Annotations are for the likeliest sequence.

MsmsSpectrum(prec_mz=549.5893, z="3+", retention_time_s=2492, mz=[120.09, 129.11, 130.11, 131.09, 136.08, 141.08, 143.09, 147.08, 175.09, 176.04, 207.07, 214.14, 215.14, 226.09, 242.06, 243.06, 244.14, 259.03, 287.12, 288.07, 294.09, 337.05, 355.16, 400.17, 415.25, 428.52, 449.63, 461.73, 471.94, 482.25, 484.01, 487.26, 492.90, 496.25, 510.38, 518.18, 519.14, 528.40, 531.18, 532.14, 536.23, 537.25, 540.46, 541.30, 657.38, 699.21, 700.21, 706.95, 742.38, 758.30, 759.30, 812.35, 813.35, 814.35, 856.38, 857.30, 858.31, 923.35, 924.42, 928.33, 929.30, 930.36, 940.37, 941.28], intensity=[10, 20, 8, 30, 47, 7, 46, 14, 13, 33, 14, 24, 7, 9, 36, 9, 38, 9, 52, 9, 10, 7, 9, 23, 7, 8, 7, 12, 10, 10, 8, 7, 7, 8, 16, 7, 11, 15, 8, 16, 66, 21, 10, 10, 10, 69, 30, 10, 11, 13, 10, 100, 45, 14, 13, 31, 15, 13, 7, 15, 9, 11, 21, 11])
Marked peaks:
129.11,y1-H2O
136.08,immonium Y
147.08,y1
207.07,a2
226.09,y2-H2O
244.14,y2
528.40,b4
531.18,b9 2+
657.38,y11 2+
706.95,y12 2+
Peptide call: YAVH[Carbamidomethyl]VTC[Carbamidomethyl]GDDDIPK
Posterior probability: 0.25
Other possibilities: [Carbamidomethyl]-YAVHVTC[Carbamidomethyl]GDDDIPK (0.10)
Same sequence; the site is what is uncertain.
Observed mass: 1645.746 Da

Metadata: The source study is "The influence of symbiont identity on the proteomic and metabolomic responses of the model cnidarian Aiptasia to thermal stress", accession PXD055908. The sample originates from Exaiptasia diaphana. The sample: material: host tissue fraction (symbionts removed). The protease here was trypsin. MS2 spectra: HCD, acquired on Orbitrap Fusion Lumos. Fragment masses are of low resolution, good to about 0.5 m/z.